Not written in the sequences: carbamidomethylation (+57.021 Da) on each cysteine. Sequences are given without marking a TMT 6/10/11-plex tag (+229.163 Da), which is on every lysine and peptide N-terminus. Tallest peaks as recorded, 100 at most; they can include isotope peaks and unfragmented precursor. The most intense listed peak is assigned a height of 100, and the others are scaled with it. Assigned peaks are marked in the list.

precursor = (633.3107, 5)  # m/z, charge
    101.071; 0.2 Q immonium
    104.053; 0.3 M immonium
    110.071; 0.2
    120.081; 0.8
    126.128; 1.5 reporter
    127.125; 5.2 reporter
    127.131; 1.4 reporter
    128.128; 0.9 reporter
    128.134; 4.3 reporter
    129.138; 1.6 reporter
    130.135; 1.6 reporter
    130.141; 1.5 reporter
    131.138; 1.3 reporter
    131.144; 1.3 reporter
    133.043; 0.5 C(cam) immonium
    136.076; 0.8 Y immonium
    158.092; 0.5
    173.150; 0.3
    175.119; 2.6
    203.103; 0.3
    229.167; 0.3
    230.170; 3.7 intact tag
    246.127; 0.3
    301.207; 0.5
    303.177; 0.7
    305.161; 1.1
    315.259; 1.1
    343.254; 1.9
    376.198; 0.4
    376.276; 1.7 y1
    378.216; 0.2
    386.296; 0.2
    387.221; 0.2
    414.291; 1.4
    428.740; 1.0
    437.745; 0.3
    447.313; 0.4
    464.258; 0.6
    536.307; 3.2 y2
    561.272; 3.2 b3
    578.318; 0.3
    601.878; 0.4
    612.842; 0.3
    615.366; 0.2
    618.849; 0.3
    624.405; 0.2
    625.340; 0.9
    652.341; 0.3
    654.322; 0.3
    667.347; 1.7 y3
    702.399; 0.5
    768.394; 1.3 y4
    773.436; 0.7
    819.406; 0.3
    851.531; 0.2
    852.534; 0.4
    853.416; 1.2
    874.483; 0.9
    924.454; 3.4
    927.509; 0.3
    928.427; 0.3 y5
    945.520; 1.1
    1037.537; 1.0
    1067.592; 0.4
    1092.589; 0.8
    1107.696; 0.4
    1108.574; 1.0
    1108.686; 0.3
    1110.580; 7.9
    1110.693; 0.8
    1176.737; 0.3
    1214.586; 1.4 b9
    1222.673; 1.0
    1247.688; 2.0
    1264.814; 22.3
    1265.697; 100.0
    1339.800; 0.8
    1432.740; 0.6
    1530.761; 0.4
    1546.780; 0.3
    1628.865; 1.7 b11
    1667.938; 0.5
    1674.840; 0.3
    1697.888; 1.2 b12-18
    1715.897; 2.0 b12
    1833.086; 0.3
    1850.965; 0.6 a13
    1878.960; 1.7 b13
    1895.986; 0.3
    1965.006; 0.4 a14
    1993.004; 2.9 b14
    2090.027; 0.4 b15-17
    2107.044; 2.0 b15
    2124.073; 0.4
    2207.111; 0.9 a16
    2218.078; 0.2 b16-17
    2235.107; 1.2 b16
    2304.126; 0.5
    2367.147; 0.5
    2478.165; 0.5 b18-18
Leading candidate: ESDPVRDADGKSYNNQCTMCK
Confidence: good
Molecular formula: C121[13C]12H215N34[15N]3O45S3
Monoisotopic mass: 3161.5149 Da
Precursor mass error: +0.7 ppm
Protein match: Serine protease inhibitor Kazal-type 5 (SPINK5, Q9NQ38)
Organism: Homo sapiens
Order taken from the database: E1-D3, P4-D9, G10-K11

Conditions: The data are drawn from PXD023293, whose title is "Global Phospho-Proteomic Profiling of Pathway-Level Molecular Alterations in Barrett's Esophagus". Sample species: Homo sapiens. Digested with trypsin. The measurements were made on Q Exactive HF-X. Where isotope peaks gave a fragment's charge, it was converted to its singly charged m/z.